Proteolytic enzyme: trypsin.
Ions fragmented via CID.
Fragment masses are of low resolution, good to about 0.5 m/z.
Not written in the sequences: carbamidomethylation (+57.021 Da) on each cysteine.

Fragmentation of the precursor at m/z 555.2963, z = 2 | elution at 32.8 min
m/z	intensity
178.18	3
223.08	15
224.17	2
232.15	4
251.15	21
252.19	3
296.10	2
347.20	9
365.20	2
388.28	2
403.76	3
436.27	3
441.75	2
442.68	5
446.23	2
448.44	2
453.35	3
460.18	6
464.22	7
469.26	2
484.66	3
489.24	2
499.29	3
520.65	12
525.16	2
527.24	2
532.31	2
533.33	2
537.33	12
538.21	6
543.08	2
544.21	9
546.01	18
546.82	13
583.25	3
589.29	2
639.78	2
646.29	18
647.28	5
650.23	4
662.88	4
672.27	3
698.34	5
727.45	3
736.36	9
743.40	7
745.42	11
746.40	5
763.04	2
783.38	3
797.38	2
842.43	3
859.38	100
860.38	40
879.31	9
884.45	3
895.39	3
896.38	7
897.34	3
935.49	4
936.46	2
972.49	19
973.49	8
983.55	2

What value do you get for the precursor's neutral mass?
The calculation (m/z − 1.00728) × 2 returns 1108.578 Da.

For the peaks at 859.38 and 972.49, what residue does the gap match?
Gap of 113.11 observed, consistent with residue mass 113.08 for leucine or isoleucine (L/I).

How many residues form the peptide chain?
Number of residues: 9.

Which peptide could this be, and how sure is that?
1. HINVGEWVR (very strong, 99%)

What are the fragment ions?
859.38 is y(7); 860.38 is y(7) 13C; 251.15 is b(2); 972.49 is y(8); 646.29 is y(5); 546.01 is prec-H2O^2+; 223.08 is a(2); 745.42 is y(6); 347.20 is b(3)-H2O; 973.49 is y(8) 13C; 464.22 is b(4); 460.18 is y(3); 746.40 is y(6) 13C; 647.28 is y(5) 13C; 650.23 is b(6); 935.49 is b(8); 842.43 is y(7)-NH3; 436.27 is a(4); 365.20 is b(3); 446.23 is b(4)-H2O; 936.46 is b(8) 13C

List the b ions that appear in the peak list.
b2, b3, b4, b6 and b8.

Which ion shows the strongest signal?
m/z 859.38: y(7), the last 7 residues (NVGEWVR), charge 1+.